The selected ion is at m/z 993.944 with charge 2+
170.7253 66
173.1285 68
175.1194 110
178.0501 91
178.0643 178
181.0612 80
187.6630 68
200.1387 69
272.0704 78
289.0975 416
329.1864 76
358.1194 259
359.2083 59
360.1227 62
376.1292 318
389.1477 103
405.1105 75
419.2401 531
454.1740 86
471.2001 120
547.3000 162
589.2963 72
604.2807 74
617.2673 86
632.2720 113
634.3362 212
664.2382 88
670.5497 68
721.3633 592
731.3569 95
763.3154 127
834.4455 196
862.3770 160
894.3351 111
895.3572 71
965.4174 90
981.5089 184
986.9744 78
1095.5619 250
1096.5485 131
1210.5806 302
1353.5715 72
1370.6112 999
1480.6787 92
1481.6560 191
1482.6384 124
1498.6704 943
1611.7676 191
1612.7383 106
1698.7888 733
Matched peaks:
y1	175.1194
b2-NH3	272.0704
b2	289.0975
b3-H2O	358.1194
b3	376.1292
y3	419.2401
b4-H2O	471.2001
y4	547.3000
b5	617.2673
y5	634.3362
y6	721.3633
y7	834.4455
y8	981.5089
y9	1095.5619
y10	1210.5806
b11	1353.5715
y11	1370.6112
y12-H2O	1480.6787
y12-NH3	1481.6560
y12	1498.6704
y13	1611.7676
y14	1698.7888
Sequence: C(cam)QSLQC(cam)DNFLSSQPFR, 0.99
Modified residues: carbamidomethylation on C1 and carbamidomethylation on C6 | Monoisotopic mass: 1985.8724 Da | Bond coverage: 13 of 15 | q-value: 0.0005 | Precursor neutral mass: 1985.873 Da | Termini: one end was not made by the enzyme | Stretches of unproven order: C1-Q2, P14-F15

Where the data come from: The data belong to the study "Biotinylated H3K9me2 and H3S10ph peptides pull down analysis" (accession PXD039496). Organism of origin: Mus musculus. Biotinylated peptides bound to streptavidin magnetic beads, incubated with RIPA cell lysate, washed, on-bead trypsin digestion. Conditions of this sample: strain: EGFP-SSC cell line; material: spermatogonial stem cell lysate; treatment: H3S10ph peptide bait; time: 48 h differentiation co-culture; extract: biotin-streptavidin peptide pull-down, on-bead digest. Proteins were proteolysed with trypsin. Tandem mass spectra were obtained on Orbitrap Fusion Lumos. Fragments with a clear isotope pattern were recalculated as singly charged ions.